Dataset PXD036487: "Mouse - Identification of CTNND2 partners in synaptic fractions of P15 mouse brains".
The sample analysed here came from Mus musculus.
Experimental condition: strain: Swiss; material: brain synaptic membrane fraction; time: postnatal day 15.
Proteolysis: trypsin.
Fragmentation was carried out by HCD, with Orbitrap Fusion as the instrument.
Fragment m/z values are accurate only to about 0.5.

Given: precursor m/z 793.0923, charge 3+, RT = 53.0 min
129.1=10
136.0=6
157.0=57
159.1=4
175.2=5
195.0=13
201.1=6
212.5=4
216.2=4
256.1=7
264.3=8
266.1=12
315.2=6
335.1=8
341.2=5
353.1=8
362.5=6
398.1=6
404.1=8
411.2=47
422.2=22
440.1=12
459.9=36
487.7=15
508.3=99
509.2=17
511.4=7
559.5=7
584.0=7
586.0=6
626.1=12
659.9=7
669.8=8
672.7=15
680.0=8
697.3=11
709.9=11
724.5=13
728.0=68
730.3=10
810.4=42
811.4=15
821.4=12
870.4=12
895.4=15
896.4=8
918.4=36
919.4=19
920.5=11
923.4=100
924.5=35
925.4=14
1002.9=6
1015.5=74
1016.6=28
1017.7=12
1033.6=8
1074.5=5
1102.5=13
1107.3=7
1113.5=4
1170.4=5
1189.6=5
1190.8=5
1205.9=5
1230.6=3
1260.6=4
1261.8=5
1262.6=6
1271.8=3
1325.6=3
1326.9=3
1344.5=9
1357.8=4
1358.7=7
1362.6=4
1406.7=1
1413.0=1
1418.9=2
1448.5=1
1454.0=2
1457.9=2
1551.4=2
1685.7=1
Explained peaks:
y1-H2O	157.0
b2	159.1
y1	175.2
b3	216.2
y7(2+)	411.2
b5-H2O	422.2
b5	440.1
y8(2+)	459.9
y9(2+)	508.3
b12(2+)	559.5
b15-H2O(2+)	672.7
b8	697.3
y6	724.5
y14(2+)	728.0
b16(2+)	730.3
b9	810.4
b9+i	811.4
y7	821.4
a10	895.4
y8	918.4
y8+i	919.4
b10	923.4
b10+i	924.5
y9	1015.5
y9+i	1016.6
y10	1102.5
y11	1189.6
y12	1260.6
b15-H2O	1344.5
y13	1357.8
b15	1362.6
Candidate: ASGSHGSLLLPPASSPPPPQVPQR
How sure: 98%
Not ruled out: none
PTMs: none
Calculated monoisotopic mass: 2376.2550 Da
Error: +0.0 ppm
Share of listed intensity explained: 70%
Cleavages seen: 15 of 23
Protein match: Potassium/sodium hyperpolarization-activated cyclic nucleotide-gated channel 4 (Hcn4, O70507)
Position in protein: 1045-1068
Observed mass: 2376.255 Da